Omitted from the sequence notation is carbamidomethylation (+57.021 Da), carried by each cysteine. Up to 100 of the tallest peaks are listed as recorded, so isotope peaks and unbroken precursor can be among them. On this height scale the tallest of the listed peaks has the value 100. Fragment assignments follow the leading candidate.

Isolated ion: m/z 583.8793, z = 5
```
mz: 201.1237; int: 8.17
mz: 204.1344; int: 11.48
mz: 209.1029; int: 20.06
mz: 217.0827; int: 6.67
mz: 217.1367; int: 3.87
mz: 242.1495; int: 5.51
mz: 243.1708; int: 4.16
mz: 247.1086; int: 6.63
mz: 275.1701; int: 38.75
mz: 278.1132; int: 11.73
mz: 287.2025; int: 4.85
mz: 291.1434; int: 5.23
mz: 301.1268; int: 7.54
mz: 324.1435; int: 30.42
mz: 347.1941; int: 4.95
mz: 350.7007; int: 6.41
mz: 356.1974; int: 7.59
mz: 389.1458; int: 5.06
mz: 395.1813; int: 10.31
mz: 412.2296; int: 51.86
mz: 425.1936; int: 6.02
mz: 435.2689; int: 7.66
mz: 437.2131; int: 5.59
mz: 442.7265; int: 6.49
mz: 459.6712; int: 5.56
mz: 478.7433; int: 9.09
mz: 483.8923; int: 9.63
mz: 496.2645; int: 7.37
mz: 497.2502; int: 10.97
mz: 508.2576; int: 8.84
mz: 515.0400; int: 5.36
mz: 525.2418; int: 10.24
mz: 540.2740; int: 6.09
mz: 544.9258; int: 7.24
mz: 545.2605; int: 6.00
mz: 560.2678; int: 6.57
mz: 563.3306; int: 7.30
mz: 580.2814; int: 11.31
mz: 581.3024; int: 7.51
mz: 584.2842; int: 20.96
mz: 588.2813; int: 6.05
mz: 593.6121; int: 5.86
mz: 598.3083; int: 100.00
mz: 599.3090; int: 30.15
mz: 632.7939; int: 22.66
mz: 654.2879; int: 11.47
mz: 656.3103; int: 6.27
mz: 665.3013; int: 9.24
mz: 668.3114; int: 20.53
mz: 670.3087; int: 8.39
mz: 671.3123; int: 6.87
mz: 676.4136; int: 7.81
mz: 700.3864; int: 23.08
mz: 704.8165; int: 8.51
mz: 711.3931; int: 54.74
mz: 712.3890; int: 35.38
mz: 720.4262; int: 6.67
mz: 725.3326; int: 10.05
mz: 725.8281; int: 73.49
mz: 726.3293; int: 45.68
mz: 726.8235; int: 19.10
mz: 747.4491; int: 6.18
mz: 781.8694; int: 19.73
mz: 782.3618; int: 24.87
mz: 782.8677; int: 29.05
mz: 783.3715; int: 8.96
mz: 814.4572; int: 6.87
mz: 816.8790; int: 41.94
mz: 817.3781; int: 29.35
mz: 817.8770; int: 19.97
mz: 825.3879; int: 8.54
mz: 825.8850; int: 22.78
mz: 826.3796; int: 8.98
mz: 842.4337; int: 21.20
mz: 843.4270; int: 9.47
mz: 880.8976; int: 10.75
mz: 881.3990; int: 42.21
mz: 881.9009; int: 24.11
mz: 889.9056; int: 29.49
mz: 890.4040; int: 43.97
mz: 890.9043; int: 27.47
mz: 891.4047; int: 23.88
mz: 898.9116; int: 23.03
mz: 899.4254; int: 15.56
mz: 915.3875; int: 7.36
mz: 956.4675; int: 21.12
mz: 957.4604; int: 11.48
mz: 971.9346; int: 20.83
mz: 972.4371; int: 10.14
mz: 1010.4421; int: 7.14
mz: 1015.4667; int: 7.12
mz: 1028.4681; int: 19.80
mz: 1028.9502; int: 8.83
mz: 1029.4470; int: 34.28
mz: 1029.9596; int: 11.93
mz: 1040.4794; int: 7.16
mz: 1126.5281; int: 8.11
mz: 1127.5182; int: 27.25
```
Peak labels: 204.1344 (y2 +GK), 275.1701 (y3 +A), 412.2296 (y4 +H), 598.3083 (y5 +W), 711.3931 (y6 +L), 356.1974 (y6(2+)), 842.4337 (y7 +M), 956.4675 (y8 +N), 478.7433 (y8(2+)), 560.2678 (y9(2+) +Y), 668.3114 (y11(2+) +SE), 782.3618 (y13(2+) +DL), 242.1495 (b2 +QL), 898.9116 (b15(2+)), 291.1434 (y5-17(2+)), 525.2418 (b4-17), 654.2879 (b5-17), 1126.5281 (b9-18), 1127.5182 (b9-17), 632.7939 (b10-17(2+)), 725.3326 (b12-18(2+)), 725.8281 (b12-17(2+)), 781.8694 (b13-18(2+)), 825.3879 (b14-18(2+)), 825.8850 (b14-17(2+)), 889.9056 (b15-18(2+)), 890.4040 (b15-17(2+)), 971.9346 (b16-17(2+)), 1028.9502 (b17-17(2+)), 580.2814 (parent-18(5+)), 201.1237 (internal LS), 209.1029 (internal HA), 217.0827 (internal SE), 278.1132 (internal YN), 301.1268 (internal YH), 324.1435 (internal WH), 395.1813 (internal WHA), 437.2131 (internal HADL), 599.3090 (y5 isotope), 726.3293 (b12-17(2+) isotope), 782.8677 (y13(2+) isotope), 783.3715 (y13(2+) 2nd isotope), 826.3796 (b14-17(2+) isotope), 890.9043 (b15-17(2+) isotope), 891.4047 (b15-17(2+) 2nd isotope), 972.4371 (b16-17(2+) isotope)
Possible sequences:
- QLYHECTLVHADLSEYNMLWHAGK [very likely, 90%]
Formula: C130H191N35O38S2 | Calculated monoisotopic mass: 2914.3531 Da | Precursor mass error: +2.4 ppm | Backbone bonds with an ion: 11 of 23 | Order taken from the database: Q1-L2, Y3-A11, D12-L13, S14-E15, G23-K24

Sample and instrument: The sample was obtained from Homo sapiens. Recorded for this sample: strain: LoVo. The peptides come from proteins digested with trypsin. Fragmentation was carried out by HCD.